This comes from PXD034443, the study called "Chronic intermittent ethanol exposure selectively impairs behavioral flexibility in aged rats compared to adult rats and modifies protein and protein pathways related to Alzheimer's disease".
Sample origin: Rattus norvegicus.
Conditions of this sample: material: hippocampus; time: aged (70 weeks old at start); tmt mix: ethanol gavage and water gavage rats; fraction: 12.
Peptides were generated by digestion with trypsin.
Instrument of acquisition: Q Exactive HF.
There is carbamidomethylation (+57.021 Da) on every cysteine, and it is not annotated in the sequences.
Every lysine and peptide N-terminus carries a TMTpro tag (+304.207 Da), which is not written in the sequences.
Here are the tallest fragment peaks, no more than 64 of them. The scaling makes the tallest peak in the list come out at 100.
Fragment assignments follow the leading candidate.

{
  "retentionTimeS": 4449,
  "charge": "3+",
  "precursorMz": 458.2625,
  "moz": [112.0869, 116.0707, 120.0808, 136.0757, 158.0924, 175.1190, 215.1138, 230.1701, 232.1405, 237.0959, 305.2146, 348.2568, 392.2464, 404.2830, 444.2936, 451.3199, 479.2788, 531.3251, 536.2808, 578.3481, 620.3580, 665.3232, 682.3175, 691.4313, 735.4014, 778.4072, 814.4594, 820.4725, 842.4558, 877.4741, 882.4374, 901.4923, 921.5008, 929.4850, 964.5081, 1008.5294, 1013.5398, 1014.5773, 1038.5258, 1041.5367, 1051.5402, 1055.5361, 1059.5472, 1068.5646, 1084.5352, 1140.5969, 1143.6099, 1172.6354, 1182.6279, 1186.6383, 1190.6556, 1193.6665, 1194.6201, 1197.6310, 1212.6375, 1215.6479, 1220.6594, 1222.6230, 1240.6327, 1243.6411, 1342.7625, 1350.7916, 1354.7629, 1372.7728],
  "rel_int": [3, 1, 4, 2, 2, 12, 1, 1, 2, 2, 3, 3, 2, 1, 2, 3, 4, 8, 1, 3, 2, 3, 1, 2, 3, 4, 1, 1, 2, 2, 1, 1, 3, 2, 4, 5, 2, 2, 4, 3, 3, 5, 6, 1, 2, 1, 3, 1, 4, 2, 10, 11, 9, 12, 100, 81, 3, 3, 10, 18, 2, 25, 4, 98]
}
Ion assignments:
m/z 112.0869: immonium R-17
m/z 158.0924: y1-17
m/z 175.1190: y1
m/z 215.1138: y2-17
m/z 232.1405: y2
m/z 305.2146: tag ion
m/z 392.2464: b1
m/z 444.2936: y4
m/z 479.2788: b2
m/z 531.3251: y5
m/z 578.3481: b3
m/z 665.3232: y6-17
m/z 691.4313: b4
m/z 778.4072: y7-17
m/z 814.4594: a5
m/z 842.4558: b5
m/z 877.4741: y8-17
m/z 901.4923: a6
m/z 929.4850: b6
m/z 964.5081: y9-17
m/z 1372.7728: precursor
Match: SSVLESLVGR and a sodium ion in place of a proton (+21.982 Da), position not fixed by the fragments (0.40)